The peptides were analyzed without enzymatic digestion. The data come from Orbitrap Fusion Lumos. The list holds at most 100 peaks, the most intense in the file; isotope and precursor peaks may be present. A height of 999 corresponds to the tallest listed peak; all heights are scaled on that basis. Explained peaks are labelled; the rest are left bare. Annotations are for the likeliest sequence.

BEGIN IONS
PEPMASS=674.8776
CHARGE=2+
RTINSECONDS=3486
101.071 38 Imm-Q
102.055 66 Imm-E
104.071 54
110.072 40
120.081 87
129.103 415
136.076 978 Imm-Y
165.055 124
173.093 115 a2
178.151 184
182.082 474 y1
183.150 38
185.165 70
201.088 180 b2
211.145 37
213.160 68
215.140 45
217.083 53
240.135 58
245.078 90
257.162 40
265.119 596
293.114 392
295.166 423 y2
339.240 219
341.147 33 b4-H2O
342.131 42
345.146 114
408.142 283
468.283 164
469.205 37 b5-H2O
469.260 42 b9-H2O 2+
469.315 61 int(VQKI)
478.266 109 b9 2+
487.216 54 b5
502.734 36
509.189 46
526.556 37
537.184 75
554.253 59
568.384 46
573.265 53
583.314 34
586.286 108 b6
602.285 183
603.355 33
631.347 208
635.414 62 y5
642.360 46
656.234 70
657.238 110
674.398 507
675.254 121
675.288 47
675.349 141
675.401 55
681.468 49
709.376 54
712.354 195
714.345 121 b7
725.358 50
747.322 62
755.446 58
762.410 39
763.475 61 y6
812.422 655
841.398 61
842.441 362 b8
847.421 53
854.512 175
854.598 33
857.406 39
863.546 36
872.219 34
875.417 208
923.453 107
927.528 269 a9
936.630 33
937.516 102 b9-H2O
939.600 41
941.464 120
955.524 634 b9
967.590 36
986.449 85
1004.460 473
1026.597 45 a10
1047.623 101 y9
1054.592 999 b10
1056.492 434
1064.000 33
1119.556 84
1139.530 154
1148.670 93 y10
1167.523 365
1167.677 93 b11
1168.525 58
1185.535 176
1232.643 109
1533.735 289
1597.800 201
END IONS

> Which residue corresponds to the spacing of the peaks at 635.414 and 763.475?
The match is glutamine (Q): gap 128.061, residue mass 128.059.

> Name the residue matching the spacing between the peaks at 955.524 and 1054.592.
The separation is 99.068, consistent with valine (V) at residue mass 99.068.

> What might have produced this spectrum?
AETGQVQKIVLY
Probability correct: 0.99

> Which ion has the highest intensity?
m/z 1054.592 = b10; the first 10 residues (AETGQVQKIV), charge 1+.

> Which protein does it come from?
Clathrin heavy chain 1 (CLTC, Q00610), residues 493 to 504.